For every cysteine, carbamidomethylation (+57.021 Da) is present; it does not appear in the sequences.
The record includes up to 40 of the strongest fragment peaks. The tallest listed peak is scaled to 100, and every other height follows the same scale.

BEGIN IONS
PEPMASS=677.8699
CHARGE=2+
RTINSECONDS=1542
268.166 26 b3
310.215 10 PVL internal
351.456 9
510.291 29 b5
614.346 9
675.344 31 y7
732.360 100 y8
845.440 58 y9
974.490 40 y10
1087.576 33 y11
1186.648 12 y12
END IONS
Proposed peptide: APVLEIGPGSSTAR - 90%
Modifications: none | Molecular formula: C58H99N17O20 | Theoretical neutral mass: 1353.7252 Da | Bond coverage: 6 of 13 | Observed mass: 1353.725 Da | Stretches of unproven order: A1-P2, P8-R14

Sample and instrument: Peptides were produced with trypsin as the protease. Instrument | Orbitrap Exploris 480.